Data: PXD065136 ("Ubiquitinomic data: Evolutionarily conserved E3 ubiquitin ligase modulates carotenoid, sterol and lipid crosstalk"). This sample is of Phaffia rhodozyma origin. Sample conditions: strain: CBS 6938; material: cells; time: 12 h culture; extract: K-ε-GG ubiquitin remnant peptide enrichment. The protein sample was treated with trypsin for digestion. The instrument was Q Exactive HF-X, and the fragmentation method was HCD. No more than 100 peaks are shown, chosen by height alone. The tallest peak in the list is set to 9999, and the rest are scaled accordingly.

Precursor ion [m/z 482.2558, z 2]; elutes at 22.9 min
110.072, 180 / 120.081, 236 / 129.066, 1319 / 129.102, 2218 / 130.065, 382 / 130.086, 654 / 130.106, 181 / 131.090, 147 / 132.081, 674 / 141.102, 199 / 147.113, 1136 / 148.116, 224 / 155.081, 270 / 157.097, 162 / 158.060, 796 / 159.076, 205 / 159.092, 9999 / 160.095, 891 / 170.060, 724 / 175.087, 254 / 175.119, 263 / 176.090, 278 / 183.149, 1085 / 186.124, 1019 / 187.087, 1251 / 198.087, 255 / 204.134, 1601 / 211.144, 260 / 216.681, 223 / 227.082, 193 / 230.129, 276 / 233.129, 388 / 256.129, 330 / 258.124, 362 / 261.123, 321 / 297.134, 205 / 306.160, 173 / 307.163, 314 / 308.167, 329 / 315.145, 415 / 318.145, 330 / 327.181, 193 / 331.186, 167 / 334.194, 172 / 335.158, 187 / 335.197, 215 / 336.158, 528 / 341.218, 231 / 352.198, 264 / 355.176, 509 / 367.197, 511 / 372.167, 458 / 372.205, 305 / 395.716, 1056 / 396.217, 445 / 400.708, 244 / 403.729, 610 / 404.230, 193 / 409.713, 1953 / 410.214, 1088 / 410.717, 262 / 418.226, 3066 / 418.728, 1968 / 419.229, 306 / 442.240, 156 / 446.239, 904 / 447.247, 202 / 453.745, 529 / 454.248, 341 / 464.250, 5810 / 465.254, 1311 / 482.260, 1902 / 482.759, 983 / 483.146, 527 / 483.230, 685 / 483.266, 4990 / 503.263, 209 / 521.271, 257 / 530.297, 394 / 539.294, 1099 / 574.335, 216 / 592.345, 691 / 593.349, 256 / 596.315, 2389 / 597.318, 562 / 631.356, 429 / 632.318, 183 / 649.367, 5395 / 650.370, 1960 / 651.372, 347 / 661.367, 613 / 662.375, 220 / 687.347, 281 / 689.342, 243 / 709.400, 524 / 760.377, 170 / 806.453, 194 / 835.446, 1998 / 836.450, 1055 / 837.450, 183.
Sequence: GAWGKPYGK [secure]
PTMs: none; Formula: C46H66N12O11; Mass error: -0.4 ppm; Cleavages seen: 8 of 8; From protein: 60s ribosomal protein l10 (A0A0F7SYR7); Protein's organism: Phaffia rhodozyma; Neutral mass: 962.497 Da
Peak identities:
- 129.066: b2
- 129.102: y1-H2O
- 130.086: y1-NH3
- 130.106: y1-H2O iso1
- 131.090: y1-NH3 iso1
- 147.113: y1
- 148.116: y1 iso1
- 159.092: immonium W
- 160.095: immonium W iso1
- 186.124: y2-H2O
- 204.134: y2
- 230.129: internal AW-CO
- 233.129: internal PY-CO
- 258.124: internal AW
- 261.123: internal PY
- 297.134: b3-H2O
- 315.145: b3
- 318.145: internal PYG
- 367.197: y3
- 372.167: b4
- 372.205: internal WGK
- 409.713: y7-NH3 2+
- 410.214: y7-NH3 2+ iso1
- 410.717: y7-NH3 2+ iso2
- 418.226: y7 2+
- 418.728: y7 2+ iso1
- 419.229: y7 2+ iso2
- 446.239: y4-H2O
- 447.247: y4-H2O iso1
- 453.745: y8 2+
- 454.248: y8 2+ iso1
- 464.250: y4
- 465.254: y4 iso1
- 592.345: y5
- 593.349: y5 iso1
- 649.367: y6
- 650.370: y6 iso1
- 651.372: y6 iso2
- 760.377: b7
- 835.446: y7
- 836.450: y7 iso1
- 837.450: y7 iso2